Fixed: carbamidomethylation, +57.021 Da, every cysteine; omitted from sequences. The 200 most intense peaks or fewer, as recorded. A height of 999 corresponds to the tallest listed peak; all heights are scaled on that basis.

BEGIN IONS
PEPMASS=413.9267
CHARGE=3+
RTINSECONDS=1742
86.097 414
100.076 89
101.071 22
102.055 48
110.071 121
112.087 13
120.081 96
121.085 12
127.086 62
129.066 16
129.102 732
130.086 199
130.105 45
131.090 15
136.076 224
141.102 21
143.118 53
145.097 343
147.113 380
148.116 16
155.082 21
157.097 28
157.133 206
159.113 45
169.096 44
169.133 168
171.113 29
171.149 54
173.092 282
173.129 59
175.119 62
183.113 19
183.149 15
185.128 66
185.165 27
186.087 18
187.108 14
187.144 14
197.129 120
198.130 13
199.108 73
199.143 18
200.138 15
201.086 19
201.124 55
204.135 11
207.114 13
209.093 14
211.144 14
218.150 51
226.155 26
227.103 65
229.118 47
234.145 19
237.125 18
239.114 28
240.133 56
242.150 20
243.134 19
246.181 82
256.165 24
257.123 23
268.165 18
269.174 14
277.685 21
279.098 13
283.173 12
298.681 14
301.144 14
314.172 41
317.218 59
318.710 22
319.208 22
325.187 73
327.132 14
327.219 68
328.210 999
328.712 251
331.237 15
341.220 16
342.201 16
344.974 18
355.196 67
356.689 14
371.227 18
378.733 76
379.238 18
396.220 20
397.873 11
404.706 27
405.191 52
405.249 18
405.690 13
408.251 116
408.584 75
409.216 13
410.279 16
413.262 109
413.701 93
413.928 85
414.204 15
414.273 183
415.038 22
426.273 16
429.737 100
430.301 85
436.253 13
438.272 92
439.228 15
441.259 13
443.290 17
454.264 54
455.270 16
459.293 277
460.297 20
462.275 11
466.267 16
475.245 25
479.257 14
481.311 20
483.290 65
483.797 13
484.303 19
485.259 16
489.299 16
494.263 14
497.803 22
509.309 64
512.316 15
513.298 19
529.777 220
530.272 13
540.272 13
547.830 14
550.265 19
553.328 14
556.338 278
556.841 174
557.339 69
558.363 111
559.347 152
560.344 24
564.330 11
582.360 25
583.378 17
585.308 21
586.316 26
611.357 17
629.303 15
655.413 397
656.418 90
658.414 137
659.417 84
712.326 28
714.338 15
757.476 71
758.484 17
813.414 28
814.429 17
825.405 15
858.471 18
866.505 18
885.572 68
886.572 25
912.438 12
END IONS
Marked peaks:
86.097	imm L/I
102.055	imm E
129.102	y1-H2O
130.086	y1-NH3
130.105	y1-H2O isotope
131.090	y1-NH3 isotope
147.113	y1
148.116	y1 isotope
159.113	y3++
169.096	b3-H2O++
226.155	b2
242.150	b4++
246.181	y2
283.173	b5-NH3++
314.172	int. ELA
317.218	y3
341.220	b6++
342.201	int. VEL
355.196	b3
371.227	y10+++
408.251	precursor-NH3+++
408.584	precursor-NH3+++ isotope
413.928	precursor+++
430.301	y4
443.290	y8++
454.264	int. PEKV
455.270	int. PEKV isotope
462.275	b8++
466.267	b4-NH3
483.290	b4
497.803	b9++
547.830	y10-NH3++
556.338	y10++
556.841	y10++ isotope
557.339	y10++ 2nd isotope
559.347	y5
582.360	b5
658.414	y6
659.417	y6 isotope
757.476	y7
758.484	y7 isotope
885.572	y8
886.572	y8 isotope
Sequence: KPEKVVELAVK
Estimated confidence: 0.99
Modified residues: none
Formula: C57H102N14O16
Calculated mass: 1238.7598 Da
Explained intensity: 36%
Bond coverage: 10 of 10
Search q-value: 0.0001
Observed mass: 1238.758 Da

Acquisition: Cleavage enzyme: trypsin.